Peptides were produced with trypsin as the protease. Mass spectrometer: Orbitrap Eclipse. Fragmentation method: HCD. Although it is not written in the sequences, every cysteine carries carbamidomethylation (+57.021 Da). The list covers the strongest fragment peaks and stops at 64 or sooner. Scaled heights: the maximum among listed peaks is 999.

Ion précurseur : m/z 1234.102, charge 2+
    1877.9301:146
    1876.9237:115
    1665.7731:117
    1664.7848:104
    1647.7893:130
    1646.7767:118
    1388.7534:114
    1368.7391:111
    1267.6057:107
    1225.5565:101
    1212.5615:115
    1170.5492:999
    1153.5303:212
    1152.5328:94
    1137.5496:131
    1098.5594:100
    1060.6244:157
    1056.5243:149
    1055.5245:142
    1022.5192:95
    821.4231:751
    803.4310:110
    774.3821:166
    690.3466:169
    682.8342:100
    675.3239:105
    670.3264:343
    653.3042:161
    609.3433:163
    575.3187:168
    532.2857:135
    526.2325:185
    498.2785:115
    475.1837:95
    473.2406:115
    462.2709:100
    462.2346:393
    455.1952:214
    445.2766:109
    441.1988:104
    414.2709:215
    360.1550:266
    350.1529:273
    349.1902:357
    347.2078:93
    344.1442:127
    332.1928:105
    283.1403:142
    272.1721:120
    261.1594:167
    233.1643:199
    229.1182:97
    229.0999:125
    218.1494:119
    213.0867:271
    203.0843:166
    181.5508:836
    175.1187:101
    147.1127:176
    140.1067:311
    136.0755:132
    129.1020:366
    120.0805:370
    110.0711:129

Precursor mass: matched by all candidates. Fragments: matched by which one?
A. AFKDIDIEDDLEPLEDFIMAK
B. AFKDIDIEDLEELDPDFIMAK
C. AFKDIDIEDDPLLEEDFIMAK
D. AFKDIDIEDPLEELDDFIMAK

B fits best. Matches (b and y ions) = 11 for A, 13 for B, 11 for C and 11 for D.

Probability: 0.99
Fragment annotation: 821.4231 y7, 462.2346 b4, 120.0805 imm(F), 129.1020 y1-H2O, 349.1902 y3, 360.1550 internal-PDF, 147.1127 y1, 690.3466 b6, 575.3187 b5, 609.3433 y5, 1647.7893 b14 isotope, 344.1442 internal-DID, 218.1494 y2, 1646.7767 b14, 473.2406 internal-PDFI, 803.4310 b7, 1664.7848 y14, 441.1988 internal-LDPD, 462.2709 y4, 475.1837 internal-DPDF, 1152.5328 b20-NH3++, 347.2078 b3